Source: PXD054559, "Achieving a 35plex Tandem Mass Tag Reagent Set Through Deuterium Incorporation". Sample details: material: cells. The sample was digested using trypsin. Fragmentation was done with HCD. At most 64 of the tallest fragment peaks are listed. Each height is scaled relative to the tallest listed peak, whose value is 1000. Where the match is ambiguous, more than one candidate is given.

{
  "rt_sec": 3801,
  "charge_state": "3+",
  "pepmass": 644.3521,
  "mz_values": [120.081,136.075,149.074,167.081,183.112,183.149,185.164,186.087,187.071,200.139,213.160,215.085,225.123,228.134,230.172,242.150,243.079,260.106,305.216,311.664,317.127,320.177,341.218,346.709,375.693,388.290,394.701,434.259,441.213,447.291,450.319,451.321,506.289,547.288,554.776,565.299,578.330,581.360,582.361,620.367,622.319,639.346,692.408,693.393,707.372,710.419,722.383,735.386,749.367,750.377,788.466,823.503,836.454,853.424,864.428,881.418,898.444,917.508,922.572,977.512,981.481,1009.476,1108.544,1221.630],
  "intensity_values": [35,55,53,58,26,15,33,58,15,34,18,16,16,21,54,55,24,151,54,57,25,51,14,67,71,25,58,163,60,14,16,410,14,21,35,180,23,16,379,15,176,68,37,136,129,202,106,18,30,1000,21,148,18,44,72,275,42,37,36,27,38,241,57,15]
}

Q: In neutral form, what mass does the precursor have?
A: The m/z less the proton mass (1.00728), all multiplied by 3, is 1930.034 Da.

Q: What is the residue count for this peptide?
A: A total of 11 residues.

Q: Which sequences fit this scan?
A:
1) [TMTpro]-EMGQMQVLQMK[TMTpro] | 99%

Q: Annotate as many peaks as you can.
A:
  185.16 int(VL-CO)
  186.09 int(GQ)
  200.14 int(QV-CO)
  213.16 int(VL)
  228.13 int(QV)
  242.15 int(LQ)
  260.11 int(QM)
  305.22 cleaved tag
  317.13 int(MGQ)
  341.22 int(QVL)
  434.26 b1
  451.32 y1
  547.29 b2-H2O
  565.30 b2
  582.36 y2
  622.32 b3
  692.41 y3-H2O
  693.39 y3-NH3
  710.42 y3
  722.38 a4
  750.38 b4
  823.50 y4
  853.42 a5
  881.42 b5
  922.57 y5
  981.48 a6
  1009.48 b6
  1108.54 b7
  1221.63 b8